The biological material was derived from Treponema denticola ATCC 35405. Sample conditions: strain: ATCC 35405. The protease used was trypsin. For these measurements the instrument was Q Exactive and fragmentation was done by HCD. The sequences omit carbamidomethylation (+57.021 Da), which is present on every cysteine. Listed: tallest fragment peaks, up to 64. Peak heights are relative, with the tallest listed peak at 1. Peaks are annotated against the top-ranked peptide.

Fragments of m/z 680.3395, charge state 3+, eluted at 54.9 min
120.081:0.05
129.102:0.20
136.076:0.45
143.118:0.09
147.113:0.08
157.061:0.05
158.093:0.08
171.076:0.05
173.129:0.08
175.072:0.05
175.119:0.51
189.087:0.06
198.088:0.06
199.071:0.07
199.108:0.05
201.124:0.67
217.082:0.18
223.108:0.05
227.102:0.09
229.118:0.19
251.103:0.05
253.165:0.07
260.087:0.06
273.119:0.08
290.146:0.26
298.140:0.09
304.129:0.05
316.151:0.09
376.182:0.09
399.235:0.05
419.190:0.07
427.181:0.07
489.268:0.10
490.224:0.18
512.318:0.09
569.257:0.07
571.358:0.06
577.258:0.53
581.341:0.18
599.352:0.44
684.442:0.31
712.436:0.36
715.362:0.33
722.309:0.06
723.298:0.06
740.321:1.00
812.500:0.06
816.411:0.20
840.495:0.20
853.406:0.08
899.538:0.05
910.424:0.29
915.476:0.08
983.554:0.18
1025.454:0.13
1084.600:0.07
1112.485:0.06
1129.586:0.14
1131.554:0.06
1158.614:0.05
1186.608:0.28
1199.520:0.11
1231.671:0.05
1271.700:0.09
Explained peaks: {"y1": 175.119, "y2": 290.146, "y3": 419.190, "y4": 490.224, "y5": 577.258, "y6": 740.321, "y7": 853.406, "y8": 910.424, "y9": 1025.454, "y10": 1112.485, "y11": 1199.520, "b3": 399.235, "b4": 512.318, "b5": 599.352, "b6": 712.436, "b7": 840.495, "b10": 1129.586, "b11": 1186.608, "y1-NH3": 158.093, "y2-NH3": 273.119, "y6-H2O": 722.309, "y6-NH3": 723.298, "b2-NH3": 253.165, "b5-H2O": 581.341, "a5": 571.358, "a6": 684.442, "a7": 812.500, "a11": 1158.614, "SS-H2O internal": 157.061, "LS-CO internal": 173.129, "SS internal": 175.072, "LS internal": 201.124, "YS-CO internal": 223.108, "YS internal": 251.103, "SN[Deamidated]G internal": 260.087, "imm Y": 136.076}
Proposed peptides:
1. IRELSIQSSN[Deamidated]GIYSAEDR | high
Mods: deamidation on N10; Molecular formula: C85H139N25O33; Calculated mass: 2037.9967 Da; Intensity explained: 72%; Cleavages seen: 15 of 17; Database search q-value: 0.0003; Neutral mass: 2037.997 Da; Order taken from the database: I1-E3